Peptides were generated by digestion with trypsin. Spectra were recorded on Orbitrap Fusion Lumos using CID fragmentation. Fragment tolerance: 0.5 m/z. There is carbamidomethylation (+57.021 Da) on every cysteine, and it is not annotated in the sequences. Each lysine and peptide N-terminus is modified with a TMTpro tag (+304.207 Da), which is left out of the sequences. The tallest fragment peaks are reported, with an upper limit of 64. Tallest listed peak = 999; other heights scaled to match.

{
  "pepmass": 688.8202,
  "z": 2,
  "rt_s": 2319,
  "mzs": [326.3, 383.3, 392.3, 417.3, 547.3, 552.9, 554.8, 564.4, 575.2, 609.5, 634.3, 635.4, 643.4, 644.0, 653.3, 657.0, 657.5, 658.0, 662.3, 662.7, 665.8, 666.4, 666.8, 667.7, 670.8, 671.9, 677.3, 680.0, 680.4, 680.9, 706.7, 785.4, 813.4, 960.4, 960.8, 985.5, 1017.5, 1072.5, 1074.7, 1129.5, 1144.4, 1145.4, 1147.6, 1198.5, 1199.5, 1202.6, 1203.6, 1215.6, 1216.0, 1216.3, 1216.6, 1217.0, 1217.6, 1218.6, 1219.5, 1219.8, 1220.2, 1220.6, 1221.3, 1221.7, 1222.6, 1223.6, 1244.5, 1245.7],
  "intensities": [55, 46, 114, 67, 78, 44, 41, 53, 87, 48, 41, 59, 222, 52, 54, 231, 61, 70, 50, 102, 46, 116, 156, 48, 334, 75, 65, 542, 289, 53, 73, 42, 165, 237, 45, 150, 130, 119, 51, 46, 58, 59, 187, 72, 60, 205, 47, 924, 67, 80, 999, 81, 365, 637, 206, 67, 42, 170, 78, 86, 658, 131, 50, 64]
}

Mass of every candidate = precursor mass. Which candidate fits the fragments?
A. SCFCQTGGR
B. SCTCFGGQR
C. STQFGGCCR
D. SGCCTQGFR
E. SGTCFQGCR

B. The counts of b and y ions that match are 4 for A, 10 for B, 4 for C, 4 for D and 4 for E.

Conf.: 0.99
Matched peaks: 417.3 = y4, 564.4 = y5, 985.5 = y8, 392.3 = b1, 653.3 = b3, 813.4 = b4, 960.4 = b5, 1017.5 = b6, 1202.6 = b8, 547.3 = y5-NH3, 635.4 = b3-H2O, 680.0 = precursor-H2O^2, 1203.6 = b8 13C